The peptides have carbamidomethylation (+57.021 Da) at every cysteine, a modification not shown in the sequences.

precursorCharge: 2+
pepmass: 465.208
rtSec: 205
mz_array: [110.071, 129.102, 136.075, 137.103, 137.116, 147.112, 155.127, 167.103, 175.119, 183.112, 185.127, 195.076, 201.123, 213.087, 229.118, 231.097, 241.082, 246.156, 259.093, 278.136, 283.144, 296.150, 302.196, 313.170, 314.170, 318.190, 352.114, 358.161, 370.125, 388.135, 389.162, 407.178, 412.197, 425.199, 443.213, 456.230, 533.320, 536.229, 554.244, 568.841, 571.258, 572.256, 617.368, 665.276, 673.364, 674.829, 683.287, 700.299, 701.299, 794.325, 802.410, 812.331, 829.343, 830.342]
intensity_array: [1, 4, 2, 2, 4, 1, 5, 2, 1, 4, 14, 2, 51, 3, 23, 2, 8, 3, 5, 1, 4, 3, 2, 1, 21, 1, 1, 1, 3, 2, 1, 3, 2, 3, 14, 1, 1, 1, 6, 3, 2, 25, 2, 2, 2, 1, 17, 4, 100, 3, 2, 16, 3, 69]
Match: VEEEEER(+10.01), confident
Mods: a heavy SILAC label on R7
Residues the ladder does not order: none
Assigned peaks: 185.13 y1+ | 314.17 y2+ | 443.21 y3+ | 572.26 y4+ | 701.30 y5+ | 830.34 y6+ | 229.12 b2+ | 358.16 b3+ | 425.20 y3-H2O+ | 554.24 y4-H2O+ | 683.29 y5-H2O+ | 812.33 y6-H2O+ | 201.12 a2+ | 231.10 internal EE-CO | 241.08 internal EE-H2O | 259.09 internal EE | 370.13 internal EEE-H2O | 388.14 internal EEE

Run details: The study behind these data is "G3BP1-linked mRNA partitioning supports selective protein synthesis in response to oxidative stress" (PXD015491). Species of origin: Homo sapiens. Digest: trypsin. MS2 spectra: HCD, acquired on Orbitrap Fusion Lumos.